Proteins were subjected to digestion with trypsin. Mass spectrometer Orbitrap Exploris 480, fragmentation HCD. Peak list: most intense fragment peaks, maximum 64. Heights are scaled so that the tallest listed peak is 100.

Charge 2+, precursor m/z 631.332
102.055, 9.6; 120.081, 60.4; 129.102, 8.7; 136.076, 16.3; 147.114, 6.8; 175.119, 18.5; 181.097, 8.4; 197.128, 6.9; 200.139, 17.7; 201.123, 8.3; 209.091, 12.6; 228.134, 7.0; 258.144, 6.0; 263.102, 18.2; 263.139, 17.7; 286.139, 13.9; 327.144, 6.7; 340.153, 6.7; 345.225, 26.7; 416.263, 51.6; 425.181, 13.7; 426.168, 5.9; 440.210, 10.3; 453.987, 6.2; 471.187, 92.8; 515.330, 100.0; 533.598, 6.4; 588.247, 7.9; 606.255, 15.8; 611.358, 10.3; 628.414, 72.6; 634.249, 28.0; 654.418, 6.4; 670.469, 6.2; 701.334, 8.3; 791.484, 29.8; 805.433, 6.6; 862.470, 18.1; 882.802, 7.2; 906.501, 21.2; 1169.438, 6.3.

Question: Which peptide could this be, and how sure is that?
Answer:
1) [-17.0265]-QPFDYIVAGLR, 99%

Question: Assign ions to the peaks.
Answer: y5 at 515.330, b4 at 471.187, y6 at 628.414, imm F at 120.081, y4 at 416.263, y7 at 791.484, b5 at 634.249, y3 at 345.225, y8 at 906.501, y1 at 175.119, internal FD at 263.102, imm Y at 136.076, a5 at 606.255, b2 at 209.091, a2 at 181.097, internal VAG at 228.134, internal FDY at 426.168

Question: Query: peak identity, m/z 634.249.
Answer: m/z 634.249 is identified as b5, representing the first 5 residues (QPFDY), charge 1+.